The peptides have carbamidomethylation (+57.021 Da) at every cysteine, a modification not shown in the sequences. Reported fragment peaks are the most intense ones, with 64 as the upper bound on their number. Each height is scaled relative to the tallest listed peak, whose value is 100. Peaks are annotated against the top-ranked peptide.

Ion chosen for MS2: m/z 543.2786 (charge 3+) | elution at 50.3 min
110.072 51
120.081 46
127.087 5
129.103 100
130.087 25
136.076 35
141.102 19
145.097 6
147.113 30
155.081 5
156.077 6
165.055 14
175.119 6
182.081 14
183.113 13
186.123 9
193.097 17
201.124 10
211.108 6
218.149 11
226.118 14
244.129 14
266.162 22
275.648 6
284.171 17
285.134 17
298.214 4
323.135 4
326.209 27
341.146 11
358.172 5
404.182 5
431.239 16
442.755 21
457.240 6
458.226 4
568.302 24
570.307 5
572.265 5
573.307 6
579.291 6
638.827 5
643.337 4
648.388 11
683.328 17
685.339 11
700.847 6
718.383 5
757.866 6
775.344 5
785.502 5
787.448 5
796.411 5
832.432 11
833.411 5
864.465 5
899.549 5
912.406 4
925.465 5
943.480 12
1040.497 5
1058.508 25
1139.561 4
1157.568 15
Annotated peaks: 110.072 H immonium, 120.081 F immonium, 129.103 y1-H2O, 130.087 y1-NH3, 147.113 y1, 211.108 b2-NH3, 244.129 int. DK, 266.162 y2-H2O, 284.171 y2, 285.134 int. HF, 358.172 int. NDK, 431.239 y3, 457.240 int. NDKV, 458.226 int. DKVD, 568.302 y4, 579.291 y9^2+, 643.337 y10^2+, 683.328 y5, 700.847 y11^2+, 757.866 y12^2+, 796.411 y6, 832.432 b7, 925.465 y7-H2O, 943.480 y7, 1040.497 y8-H2O, 1058.508 y8, 1139.561 y9-H2O, 1157.568 y9
Sequences that fit: {"INDKVDFLDHFHK": "75%"}
Observed mass: 1626.814 Da

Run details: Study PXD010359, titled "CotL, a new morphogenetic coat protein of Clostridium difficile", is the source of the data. organism=Clostridioides difficile 630. Conditions of this sample: strain: 630; material: spores; extract: total spore proteins, urea 8 M. Proteolysis was carried out with trypsin. Mass spectrometer: Q Exactive HF. Fragmentation method: HCD.